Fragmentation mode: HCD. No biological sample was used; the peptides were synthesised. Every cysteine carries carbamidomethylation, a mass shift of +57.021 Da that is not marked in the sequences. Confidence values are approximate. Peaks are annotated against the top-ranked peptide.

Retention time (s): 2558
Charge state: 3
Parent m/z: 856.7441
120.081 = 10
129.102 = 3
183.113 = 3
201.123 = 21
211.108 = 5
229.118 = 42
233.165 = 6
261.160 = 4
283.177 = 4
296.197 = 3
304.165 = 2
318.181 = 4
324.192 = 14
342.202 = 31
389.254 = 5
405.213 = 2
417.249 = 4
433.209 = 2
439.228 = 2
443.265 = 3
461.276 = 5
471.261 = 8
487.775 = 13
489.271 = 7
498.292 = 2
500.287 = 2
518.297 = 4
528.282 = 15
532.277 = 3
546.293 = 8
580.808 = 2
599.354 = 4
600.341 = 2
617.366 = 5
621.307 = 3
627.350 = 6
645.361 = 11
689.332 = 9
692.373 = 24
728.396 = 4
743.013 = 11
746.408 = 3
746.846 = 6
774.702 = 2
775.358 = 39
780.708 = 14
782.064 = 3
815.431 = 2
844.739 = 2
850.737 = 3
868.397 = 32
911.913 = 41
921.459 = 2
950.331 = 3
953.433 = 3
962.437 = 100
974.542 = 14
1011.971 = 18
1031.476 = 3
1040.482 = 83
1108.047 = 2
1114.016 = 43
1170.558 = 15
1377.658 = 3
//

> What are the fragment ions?
962.44 is y18++ | 1040.48 is y20++ | 1114.02 is y21++ | 229.12 is b2 | 911.91 is y17++ | 775.36 is y15++ | 868.40 is y16++ | 342.20 is b3 | 692.37 is y6 | 201.12 is a2 | 1011.97 is y19++ | 1170.56 is y22++ | 528.28 is b5-H2O | 780.71 is y22+++ | 324.19 is b3-H2O | 974.54 is y9 | 487.78 is y9++ | 743.01 is y21+++ | 645.36 is b6 | 120.08 is immonium F | 689.33 is y13++ | 471.26 is b4-H2O | 546.29 is b5 | 489.27 is b4 | 233.17 is int(LF-CO) | 627.35 is b6-H2O | 746.85 is y14++ | 617.37 is a6 | 211.11 is b2-H2O | 461.28 is a4 | 261.16 is int(LF) | 318.18 is int(LFG) | 518.30 is a5 | 283.18 is int(PGK) | 728.40 is b7-H2O | 417.25 is int(VLFG) | 746.41 is b7 | 850.74 is p-H2O+++ | 953.43 is y18-H2O++ | 1377.66 is y13 | 1031.48 is y20-H2O++ | 405.21 is int(FGVT) | 304.17 is int(FGV) | 580.81 is y11++ | 815.43 is b8-H2O | 439.23 is y3

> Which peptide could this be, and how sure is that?
  EVLFGVTSWGDGCGEPGKPGVYTR - very strong